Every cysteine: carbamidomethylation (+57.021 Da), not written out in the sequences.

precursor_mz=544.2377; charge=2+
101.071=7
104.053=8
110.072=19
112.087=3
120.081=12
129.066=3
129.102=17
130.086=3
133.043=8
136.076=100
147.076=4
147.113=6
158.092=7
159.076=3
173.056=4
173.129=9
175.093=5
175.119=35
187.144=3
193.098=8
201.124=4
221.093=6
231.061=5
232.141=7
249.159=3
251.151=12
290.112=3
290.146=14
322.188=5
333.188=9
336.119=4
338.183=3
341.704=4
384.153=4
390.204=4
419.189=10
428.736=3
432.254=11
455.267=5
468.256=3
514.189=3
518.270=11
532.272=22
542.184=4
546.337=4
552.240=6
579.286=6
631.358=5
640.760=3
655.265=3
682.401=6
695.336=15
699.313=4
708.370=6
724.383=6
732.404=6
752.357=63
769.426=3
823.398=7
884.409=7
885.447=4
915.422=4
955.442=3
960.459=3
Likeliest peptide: DGYGYLEDR (confidence 0.99)
Elemental formula: C47H66N12O18 | Theoretical neutral mass: 1086.4618 Da | Error: -0.9 ppm | Explained intensity: 51% | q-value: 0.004 | Neutral mass: 1086.461 Da | Termini: one end was not made by the enzyme | Order not shown by the fragments: D1-G2
Ions assigned:
m/z 112.087: immonium R-NH3
m/z 136.076: immonium Y
m/z 158.092: y1-NH3+
m/z 173.056: b2+
m/z 175.119: y1+
m/z 193.098: int GY-CO
m/z 221.093: int GY
m/z 290.146: y2+
m/z 336.119: b3+
m/z 384.153: int YGY
m/z 419.189: y3+
m/z 532.272: y4+
m/z 695.336: y5+
m/z 752.357: y6+
m/z 915.422: y7+

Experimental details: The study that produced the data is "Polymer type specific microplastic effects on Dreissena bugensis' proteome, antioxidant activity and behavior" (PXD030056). Sample: Dreissena rostriformis bugensis. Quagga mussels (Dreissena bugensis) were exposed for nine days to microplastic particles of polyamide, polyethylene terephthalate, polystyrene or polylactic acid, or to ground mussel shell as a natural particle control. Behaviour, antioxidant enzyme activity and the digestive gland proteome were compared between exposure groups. Recorded for this sample: material: digestive gland. Proteolysis: trypsin. Measured on Q Exactive HF-X.